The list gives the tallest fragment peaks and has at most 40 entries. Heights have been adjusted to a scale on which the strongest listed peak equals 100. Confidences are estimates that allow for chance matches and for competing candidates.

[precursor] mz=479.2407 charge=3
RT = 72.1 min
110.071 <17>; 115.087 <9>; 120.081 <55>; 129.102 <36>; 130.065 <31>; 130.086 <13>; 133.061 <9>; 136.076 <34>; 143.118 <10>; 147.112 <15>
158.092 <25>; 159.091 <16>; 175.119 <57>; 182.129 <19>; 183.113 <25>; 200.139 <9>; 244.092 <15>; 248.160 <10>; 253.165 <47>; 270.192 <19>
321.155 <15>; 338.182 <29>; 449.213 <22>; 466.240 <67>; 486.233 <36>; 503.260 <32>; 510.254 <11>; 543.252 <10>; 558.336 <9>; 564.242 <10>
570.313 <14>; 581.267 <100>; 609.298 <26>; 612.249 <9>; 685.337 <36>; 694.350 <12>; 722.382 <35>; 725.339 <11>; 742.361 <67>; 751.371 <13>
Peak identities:
ion	m/z
y1 +R	175.119
y2 +Y	338.182
y3 +Q	466.240
y4 +D	581.267
y5 +L	694.350
y6 +G	751.371
b2 +IR	270.192
b4 +WN	570.313
b5 +D	685.337
b6 +G	742.361
y1-NH3	158.092
y2-NH3	321.155
y3-NH3	449.213
y4-NH3	564.242
b2-NH3	253.165
b6-NH3	725.339
DQ internal	244.092
imm. Y	136.076
imm. W	159.091
Suggested sequence: IRWNDGLDQYR
Certainty: confident, 99%
Elemental formula: C63H94N20O19 | Calculated monoisotopic mass: 1434.7004 Da | Precursor mass error: -0.1 ppm | Protein match: Bifunctional 3'-phosphoadenosine 5'-phosphosulfate synthase 2 (PAPSS2, O95340) | Residues: 377-387 | Organism: Homo sapiens | Neutral mass: 1434.700 Da

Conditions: This sample is of Homo sapiens origin. Sample details: material: primary fibroblasts; treatment: interleukin 1-beta; extract: cytoplasmic fraction; method: Q Exactive, data-dependent, label-free. Digestion was done with trypsin. Ion dissociation was performed by HCD.